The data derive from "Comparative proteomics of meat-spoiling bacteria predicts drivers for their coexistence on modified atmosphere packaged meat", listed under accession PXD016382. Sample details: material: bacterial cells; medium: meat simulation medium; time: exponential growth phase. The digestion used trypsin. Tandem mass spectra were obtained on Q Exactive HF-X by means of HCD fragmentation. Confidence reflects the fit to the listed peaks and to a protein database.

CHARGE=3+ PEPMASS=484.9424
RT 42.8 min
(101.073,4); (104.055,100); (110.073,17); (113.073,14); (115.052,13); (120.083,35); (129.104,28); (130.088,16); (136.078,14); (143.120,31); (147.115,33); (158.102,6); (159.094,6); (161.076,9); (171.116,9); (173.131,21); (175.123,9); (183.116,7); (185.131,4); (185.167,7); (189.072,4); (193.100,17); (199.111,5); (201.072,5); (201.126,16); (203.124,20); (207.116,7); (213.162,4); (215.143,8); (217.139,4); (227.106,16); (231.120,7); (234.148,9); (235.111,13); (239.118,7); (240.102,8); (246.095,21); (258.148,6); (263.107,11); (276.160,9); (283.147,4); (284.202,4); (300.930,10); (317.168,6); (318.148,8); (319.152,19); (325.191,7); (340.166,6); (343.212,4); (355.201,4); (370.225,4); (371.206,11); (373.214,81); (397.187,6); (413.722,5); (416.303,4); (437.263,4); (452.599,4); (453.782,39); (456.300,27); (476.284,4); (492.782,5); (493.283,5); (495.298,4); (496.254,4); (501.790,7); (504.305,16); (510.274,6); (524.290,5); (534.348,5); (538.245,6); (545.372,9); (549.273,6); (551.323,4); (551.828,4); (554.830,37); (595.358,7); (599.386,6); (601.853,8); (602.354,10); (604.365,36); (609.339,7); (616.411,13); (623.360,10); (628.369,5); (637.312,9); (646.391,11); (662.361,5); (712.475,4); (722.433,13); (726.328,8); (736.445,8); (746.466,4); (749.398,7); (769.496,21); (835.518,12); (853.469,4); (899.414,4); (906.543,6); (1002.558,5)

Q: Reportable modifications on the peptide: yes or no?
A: Nope.

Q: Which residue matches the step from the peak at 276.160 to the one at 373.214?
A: The spacing of 97.054 matches proline (P), whose residue mass is 97.053.

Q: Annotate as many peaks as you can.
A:
m/z 147.115: y1
m/z 276.160: y2
m/z 373.214: y3
m/z 599.386: y5
m/z 712.475: y6
m/z 769.496: y7
m/z 453.782: y8^2
m/z 504.305: y9^2
m/z 554.830: y10^2
m/z 604.365: y11^2
m/z 115.052: b2
m/z 246.095: b3
m/z 129.104: y1-H2O
m/z 130.088: y1-NH3
m/z 258.148: y2-H2O
m/z 355.201: y3-H2O
m/z 495.298: y9-H2O^2
m/z 595.358: y11-H2O^2
m/z 284.202: internal GII
m/z 340.166: internal TTH
m/z 397.187: internal TTHG
m/z 104.055: imm. M
m/z 110.073: imm. H

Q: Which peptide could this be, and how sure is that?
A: GGMVTTHGIIIPEK
How sure: confident, 99%
Also possible: none close

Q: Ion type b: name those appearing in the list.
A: b2 and b3.

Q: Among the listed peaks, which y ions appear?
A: y1, y2, y3, y5, y6, y7, y8, y9, y10 and y11.